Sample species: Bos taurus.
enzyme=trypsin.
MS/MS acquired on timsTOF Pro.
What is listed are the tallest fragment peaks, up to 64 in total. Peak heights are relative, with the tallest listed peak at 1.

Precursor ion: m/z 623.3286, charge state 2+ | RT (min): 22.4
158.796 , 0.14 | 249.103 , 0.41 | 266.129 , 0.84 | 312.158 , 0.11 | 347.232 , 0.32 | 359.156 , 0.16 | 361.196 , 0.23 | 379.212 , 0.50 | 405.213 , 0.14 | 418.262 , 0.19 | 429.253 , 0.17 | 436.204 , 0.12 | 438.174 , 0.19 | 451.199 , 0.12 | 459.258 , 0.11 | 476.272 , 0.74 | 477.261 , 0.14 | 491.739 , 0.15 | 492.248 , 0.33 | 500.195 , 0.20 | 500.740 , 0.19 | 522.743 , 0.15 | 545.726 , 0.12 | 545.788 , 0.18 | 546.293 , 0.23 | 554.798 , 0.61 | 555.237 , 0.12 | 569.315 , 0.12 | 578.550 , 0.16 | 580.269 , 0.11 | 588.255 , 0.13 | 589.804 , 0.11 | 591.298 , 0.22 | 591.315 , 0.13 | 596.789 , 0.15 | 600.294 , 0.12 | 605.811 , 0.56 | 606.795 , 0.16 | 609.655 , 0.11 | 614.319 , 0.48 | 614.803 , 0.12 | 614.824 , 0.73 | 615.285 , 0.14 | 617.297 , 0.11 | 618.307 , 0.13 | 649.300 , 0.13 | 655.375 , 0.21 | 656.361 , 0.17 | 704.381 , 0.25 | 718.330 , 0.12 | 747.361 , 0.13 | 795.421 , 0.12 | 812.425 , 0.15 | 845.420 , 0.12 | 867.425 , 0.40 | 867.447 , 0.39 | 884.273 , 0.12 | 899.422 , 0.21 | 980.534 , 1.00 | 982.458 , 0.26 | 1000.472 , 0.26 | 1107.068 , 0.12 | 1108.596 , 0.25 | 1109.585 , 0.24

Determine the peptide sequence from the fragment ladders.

With a charge of 2+, the precursor at m/z 623.3286 amounts to 1244.643 Da as a neutral molecule.

The y series goes from the C-terminus, and its starting value is water plus a proton (19.018):
y? 347.232: +328.214 = an unassigned stretch
y? 476.272: +129.040 = E
y? 591.298: +115.026 = D
y? 704.381: +113.083 = L/I
y? 867.447: +163.066 = Y
y? 980.534: +113.087 = L/I
y? 1108.596: +128.062 = Q
Going from the last y ion to the whole peptide (MH+): 137.05 = H

We read the b series from the N-terminus, starting from a proton (1.007):
b2 266.129: +265.122 = maybe H + Q; order not shown
b3 379.212: +113.083 = L/I
b? 899.422: +520.210 = an unassigned stretch
b? 1000.472: +101.050 = T
Step from the final b ion to the whole peptide (MH+ - H2O): 227.17 = maybe K + V; order not shown

Combined: HQLYLDET[gap 227.17]. These steps give only the mass of each gap. Each L may be isoleucine.

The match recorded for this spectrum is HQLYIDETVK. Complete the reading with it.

227.17: VK, 227.163 by calculation
Peptide mass: 1244.640 Da (calculated).

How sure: 99%
Peak labels:
m/z 249.103: b2-NH3
m/z 266.129: b2
m/z 347.232: y3
m/z 361.196: b3-H2O
m/z 379.212: b3
m/z 405.213: QLY internal
m/z 476.272: y4
m/z 491.739: b8-H2O++
m/z 500.740: b8++
m/z 545.788: y9-H2O++
m/z 546.293: y9-NH3++
m/z 554.798: y9++
m/z 591.298: y5
m/z 614.319: precursor-H2O++
m/z 614.824: precursor-NH3++
m/z 704.381: y6
m/z 867.447: y7
m/z 899.422: b7
m/z 980.534: y8
m/z 982.458: b8-H2O
m/z 1000.472: b8
m/z 1108.596: y9